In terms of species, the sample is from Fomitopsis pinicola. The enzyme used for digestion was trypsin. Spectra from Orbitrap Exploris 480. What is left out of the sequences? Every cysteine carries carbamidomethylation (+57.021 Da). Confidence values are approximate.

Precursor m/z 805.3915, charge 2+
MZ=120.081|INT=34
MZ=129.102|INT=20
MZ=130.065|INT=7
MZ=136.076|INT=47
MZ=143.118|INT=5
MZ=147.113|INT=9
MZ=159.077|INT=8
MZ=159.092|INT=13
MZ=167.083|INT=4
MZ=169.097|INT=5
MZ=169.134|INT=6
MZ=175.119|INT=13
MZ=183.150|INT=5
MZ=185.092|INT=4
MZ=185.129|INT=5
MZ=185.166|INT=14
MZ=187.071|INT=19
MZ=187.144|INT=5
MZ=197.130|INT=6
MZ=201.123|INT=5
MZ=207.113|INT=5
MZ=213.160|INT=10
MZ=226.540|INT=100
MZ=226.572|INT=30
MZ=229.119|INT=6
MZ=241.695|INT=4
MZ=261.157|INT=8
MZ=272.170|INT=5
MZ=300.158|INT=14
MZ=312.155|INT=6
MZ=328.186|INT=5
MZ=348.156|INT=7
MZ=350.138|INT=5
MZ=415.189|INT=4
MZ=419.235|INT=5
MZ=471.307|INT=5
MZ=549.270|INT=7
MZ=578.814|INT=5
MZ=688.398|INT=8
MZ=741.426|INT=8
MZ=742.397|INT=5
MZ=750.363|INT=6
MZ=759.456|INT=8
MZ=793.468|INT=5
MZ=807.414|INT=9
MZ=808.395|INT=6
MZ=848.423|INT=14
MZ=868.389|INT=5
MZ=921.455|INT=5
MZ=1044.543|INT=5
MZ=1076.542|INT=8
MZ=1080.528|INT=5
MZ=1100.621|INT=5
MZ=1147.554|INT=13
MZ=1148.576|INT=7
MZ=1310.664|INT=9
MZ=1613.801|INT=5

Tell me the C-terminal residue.
That is lysine (K).

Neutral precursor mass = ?
Subtract 1.00728 from the m/z and multiply the result by 2: 1608.768 Da.

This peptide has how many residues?
The peptide has 14 residues.

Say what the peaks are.
129.102 = y1-H2O, 136.076 = imm. Y, 147.113 = y1, 159.077 = a2, 159.092 = imm. W, 187.071 = b2, 300.158 = b3, 328.186 = int. DLV, 350.138 = int. YAD, 549.270 = y4, 848.423 = y7, 1076.542 = y9, 1147.554 = y10

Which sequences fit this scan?
DALYADLVEAWSEK (very high)

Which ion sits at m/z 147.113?
Ion y1 is the peak at m/z 147.113: the last residue (K), charge 1+.

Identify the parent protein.
amidase (FOMPIDRAFT_1135903, S8F3P8, Fomitopsis schrenkii), residues 395 to 408.